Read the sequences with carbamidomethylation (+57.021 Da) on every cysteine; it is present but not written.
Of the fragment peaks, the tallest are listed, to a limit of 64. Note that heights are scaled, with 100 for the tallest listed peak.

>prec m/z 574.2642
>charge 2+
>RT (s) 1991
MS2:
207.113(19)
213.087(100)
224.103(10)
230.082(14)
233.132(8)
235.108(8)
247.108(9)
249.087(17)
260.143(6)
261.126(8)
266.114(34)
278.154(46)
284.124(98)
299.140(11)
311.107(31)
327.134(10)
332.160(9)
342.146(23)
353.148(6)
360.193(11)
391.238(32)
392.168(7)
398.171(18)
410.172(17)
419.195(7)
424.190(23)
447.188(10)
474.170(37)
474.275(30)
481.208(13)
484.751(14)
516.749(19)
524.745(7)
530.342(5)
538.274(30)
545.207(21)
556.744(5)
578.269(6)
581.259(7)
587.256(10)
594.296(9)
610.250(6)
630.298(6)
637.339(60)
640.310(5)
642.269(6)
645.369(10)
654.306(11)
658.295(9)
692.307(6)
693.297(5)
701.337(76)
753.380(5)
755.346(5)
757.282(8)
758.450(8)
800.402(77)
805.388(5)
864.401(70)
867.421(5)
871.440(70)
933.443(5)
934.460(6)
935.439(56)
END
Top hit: DPAYYM(+15.99)IMK [near certain]
Elemental formula: C52H78N10O15S2 | Calculated monoisotopic mass: 1146.5090 Da | Mass error: +4.3 ppm | Explained intensity: 81% | Cleavages seen: 7 of 8 | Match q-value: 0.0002 | Neutral mass: 1146.514 Da
Peak annotations:
- 207.113: internal-AY-CO
- 213.087: b2
- 235.108: internal-AY
- 260.143: y2-H2O
- 261.126: y2-NH3
- 266.114: b3-H2O
- 278.154: y2
- 284.124: b3
- 299.140: internal-YY-CO
- 311.107: internal-YM(+15.99)
- 327.134: internal-YY
- 332.160: internal-PAY
- 391.238: y3
- 392.168: internal-M(+15.99)IM
- 398.171: internal-AYY
- 419.195: a4
- 424.190: y6-NH3²⁺
- 447.188: b4
- 474.170: internal-YYM(+15.99)
- 474.275: y4-CH4SO
- 484.751: y8-CH4SO²⁺
- 516.749: y8²⁺
- 538.274: y4
- 545.207: internal-AYYM(+15.99)
- 587.256: internal-YYM(+15.99)I
- 610.250: b5
- 637.339: y5-CH4SO
- 701.337: y5
- 755.346: internal-PAYYM(+15.99)I
- 757.282: b6
- 800.402: y6-CH4SO
- 864.401: y6
- 871.440: y7-CH4SO
- 935.439: y7

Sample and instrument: In terms of species, the sample is from Galleria mellonella. Recorded for this sample: material: saliva; time: larva; medium: beeswax. The protease used was trypsin. MS instrument: Q Exactive HF.